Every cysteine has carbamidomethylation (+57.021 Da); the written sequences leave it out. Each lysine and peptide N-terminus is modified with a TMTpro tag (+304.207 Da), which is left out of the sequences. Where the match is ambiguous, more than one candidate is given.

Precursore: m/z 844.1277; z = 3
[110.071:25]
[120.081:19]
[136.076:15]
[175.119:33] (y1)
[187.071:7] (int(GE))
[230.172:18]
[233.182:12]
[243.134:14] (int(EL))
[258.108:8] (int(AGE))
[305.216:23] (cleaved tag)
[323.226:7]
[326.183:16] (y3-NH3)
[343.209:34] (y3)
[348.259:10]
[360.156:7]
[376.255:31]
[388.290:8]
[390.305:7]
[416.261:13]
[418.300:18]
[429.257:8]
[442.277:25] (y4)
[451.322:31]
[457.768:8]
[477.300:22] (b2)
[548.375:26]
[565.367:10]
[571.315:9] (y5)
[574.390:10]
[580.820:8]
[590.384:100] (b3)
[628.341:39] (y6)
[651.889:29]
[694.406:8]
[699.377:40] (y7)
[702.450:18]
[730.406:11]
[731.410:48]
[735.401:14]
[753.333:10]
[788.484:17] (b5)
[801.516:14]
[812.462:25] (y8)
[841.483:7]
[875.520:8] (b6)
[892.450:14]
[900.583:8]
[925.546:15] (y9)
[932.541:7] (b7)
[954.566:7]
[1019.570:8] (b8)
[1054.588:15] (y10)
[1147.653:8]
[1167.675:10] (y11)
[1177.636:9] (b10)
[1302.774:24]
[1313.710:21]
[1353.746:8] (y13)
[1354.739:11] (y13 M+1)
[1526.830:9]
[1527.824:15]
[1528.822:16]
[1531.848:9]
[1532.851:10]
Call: TALPTSGSSAGELELLAGEVPAR, confident
Chemical formula: C103[13C]7H185N27[15N]2O38; Error: +0.1 ppm; Share of listed intensity explained: 46%; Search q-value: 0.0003; Taxon: Homo sapiens; Observed mass: 2529.361 Da

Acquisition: Taxon: Homo sapiens. Sample details: material: cells. The digesting enzyme was trypsin. Fragment ions were generated by HCD.